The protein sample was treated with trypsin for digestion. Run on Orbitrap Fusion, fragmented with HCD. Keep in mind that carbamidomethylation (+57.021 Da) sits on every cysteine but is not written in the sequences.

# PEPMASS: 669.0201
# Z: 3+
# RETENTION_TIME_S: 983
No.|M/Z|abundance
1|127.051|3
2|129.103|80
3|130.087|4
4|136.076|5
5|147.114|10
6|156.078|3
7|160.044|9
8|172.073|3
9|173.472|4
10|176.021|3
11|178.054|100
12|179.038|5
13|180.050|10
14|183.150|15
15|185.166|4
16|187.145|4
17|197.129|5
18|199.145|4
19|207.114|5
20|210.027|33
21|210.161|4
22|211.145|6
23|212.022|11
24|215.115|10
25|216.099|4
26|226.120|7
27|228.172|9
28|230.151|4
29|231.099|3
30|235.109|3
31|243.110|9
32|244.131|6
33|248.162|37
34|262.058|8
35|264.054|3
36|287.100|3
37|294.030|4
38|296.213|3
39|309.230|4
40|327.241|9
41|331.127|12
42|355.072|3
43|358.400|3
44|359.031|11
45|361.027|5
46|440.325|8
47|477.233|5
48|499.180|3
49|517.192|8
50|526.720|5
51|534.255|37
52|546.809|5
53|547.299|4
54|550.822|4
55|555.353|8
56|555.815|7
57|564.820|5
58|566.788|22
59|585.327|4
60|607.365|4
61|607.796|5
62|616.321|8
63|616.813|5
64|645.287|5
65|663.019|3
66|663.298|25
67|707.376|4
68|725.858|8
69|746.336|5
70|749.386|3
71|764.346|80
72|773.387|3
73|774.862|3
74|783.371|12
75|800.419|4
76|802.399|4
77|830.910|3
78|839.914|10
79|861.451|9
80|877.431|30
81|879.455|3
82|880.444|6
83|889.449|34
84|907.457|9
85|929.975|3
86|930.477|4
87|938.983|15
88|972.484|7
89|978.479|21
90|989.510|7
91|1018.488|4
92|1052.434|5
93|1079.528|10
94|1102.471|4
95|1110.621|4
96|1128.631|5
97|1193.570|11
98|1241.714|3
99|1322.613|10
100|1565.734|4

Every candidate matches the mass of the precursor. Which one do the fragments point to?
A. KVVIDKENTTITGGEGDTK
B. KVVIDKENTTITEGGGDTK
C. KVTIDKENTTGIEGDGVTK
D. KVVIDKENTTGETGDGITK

Answer: B
Matching b and y ions: 24 for A, 26 for B, 7 for C and 21 for D.

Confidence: 99%
Identified fragments:
764.346: y8+
129.103: y1-H2O+
534.255: y6+
248.162: y2+
889.449: y17++
877.431: y9+
663.298: y7+
978.479: y10+
938.983: y18++
783.371: y15++
331.127: internal GGDT
1193.570: y12+
147.114: y1+
839.914: y16++
1079.528: y11+
1322.613: y13+
327.241: b3+
228.172: b2+
725.858: y14++
555.353: b5+
440.325: b4+
555.815: b10-H2O++
880.444: y17-H2O++
244.131: internal DK
211.145: b2-NH3+
645.287: y7-H2O+
477.233: y5+
1128.631: b10+
746.336: y8-H2O+
564.820: b10++
216.099: internal NT
309.230: b3-H2O+
199.145: internal VV
210.161: b2-H2O+
930.477: y18-NH3++
230.151: y2-H2O+
130.087: y1-NH3+
1565.734: y15+
1110.621: b10-H2O+
1241.714: b11+
879.455: b17++
830.910: y16-H2O++
774.862: y15-NH3++
172.073: internal GGG
929.975: b18++
287.100: internal GGGD
231.099: internal TE
663.019: precursor-H2O+++